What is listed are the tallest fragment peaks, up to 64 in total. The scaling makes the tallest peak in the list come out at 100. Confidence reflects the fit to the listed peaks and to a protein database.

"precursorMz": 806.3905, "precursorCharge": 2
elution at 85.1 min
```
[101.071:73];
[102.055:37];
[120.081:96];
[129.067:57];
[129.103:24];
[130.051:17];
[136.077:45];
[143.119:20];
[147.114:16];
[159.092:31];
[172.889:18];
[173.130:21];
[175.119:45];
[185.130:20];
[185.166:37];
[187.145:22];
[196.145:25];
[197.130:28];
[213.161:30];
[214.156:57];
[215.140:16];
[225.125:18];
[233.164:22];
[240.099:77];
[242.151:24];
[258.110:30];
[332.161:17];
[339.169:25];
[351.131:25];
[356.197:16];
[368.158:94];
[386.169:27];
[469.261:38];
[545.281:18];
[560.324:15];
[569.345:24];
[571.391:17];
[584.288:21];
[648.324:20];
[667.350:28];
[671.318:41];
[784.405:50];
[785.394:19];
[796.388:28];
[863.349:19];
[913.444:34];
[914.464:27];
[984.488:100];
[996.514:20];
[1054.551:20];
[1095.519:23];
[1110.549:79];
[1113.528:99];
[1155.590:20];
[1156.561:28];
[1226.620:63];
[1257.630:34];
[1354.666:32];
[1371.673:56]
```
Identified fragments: 175.119 [y(1) +R]; 469.261 [y(3) +FF]; 584.288 [y(4) +D]; 671.318 [y(5) +S]; 784.405 [y(6) +L]; 913.444 [y(7) +E]; 984.488 [y(8) +A]; 1113.528 [y(9) +E]; 1226.620 [y(10) +L]; 1354.666 [y(11) +Q]; 258.110 [b(2) +EQ]; 386.169 [b(3) +Q]; 1095.519 [y(9)-H2O]; 240.099 [b(2)-H2O]; 368.158 [b(3)-H2O]; 102.055 [a(1)]; 214.156 [internal-QL-CO]; 242.151 [internal-QL]; 101.071 [imm Q]; 120.081 [imm F]
Proposed sequence: EQQLEAELSDFFR
Conf.: firm
Molecular formula: C71H106N18O25 | Explained intensity: 51% | Source protein: Small ribosomal subunit protein uS2m (MRP4, P32902) | Position in protein: 86-98 | Residues the ladder does not order: E1-Q2

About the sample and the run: The sample was sourced from Saccharomyces cerevisiae. Sample conditions: material: mitochondria; genotype: fmp40 deletion; method: Orbitrap Exploris 480, DDA positive mode. Proteins were digested with trypsin. The technique used to fragment the peptides was HCD.